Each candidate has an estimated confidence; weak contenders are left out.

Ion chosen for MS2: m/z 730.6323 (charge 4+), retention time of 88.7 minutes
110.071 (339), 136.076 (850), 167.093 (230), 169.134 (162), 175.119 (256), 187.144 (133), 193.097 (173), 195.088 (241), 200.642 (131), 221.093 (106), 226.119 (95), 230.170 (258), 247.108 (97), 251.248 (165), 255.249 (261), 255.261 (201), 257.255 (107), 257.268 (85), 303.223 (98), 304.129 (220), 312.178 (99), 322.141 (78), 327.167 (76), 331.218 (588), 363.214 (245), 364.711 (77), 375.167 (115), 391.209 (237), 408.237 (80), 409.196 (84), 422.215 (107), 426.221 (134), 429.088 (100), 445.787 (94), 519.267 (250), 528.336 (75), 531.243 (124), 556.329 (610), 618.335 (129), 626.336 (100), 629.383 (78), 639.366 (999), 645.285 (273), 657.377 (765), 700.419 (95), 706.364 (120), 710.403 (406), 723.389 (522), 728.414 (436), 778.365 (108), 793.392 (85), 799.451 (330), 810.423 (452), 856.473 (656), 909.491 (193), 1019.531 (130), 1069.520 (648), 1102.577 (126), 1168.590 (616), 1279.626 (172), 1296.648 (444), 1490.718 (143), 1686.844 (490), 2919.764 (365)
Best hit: (tmt)-TPQTAAGYTIPVGHQVC(cam)VSPTVNHR, probability 99%
Chemical formula: C124[13C]4H204N37[15N]O38S; Bond coverage: 19 of 24; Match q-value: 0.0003; Taxon: Cyprinodon variegatus; Measured neutral mass: 2918.500 Da; Order not shown by the fragments: P2-Q3, T9-I10, P11-V12, G13-H14, T21-V22
Annotated peaks:
110.071 339 imm H
136.076 850 imm Y
167.093 230 internal GH-CO
169.134 162 none
175.119 256 y1
187.144 133 none
193.097 173 internal GY-CO
195.088 241 internal GH
200.642 131 none
221.093 106 internal GY
226.119 95 internal PQ
230.170 258 cleaved tag
247.108 97 none
251.248 165 none
255.249 261 none
255.261 201 none
257.255 107 none
257.268 85 none
303.223 98 a1
304.129 220 internal GYT-H2O
312.178 99 y2
322.141 78 internal GYT
327.167 76 internal PQT
331.218 588 b1
363.214 245 none
364.711 77 none
375.167 115 none
391.209 237 internal PVGH
408.237 80 none
409.196 84 y3-NH3
422.215 107 internal VGHQ
426.221 134 y3
429.088 100 none
445.787 94 none
519.267 250 internal PVGHQ
528.336 75 a3
531.243 124 none
556.329 610 b3
618.335 129 internal PVGHQV
626.336 100 y5
629.383 78 a4
639.366 999 b4-H2O
645.285 273 none
657.377 765 b4
700.419 95 a5
706.364 120 y6-NH3
710.403 406 b5-H2O
723.389 522 y6
728.414 436 b5
778.365 108 none
793.392 85 y7-NH3
799.451 330 b6
810.423 452 y7
856.473 656 b7
909.491 193 y8
1019.531 130 b8
1069.520 648 y9
1102.577 126 b9-H2O
1168.590 616 y10
1279.626 172 y11-NH3
1296.648 444 y11
1490.718 143 y13
1686.844 490 y15
2919.764 365 none

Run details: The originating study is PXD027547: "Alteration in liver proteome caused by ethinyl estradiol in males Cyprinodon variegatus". Sample origin: Cyprinodon variegatus. Sample details: run type: fraction series; material: liver; sex: male; TMT mix: 5 ethinyl estradiol 100 ng/L pools and 5 solvent control (DMSO) pools; time: 7 days exposure. The digest was prepared with trypsin. The data come from LTQ Orbitrap Elite.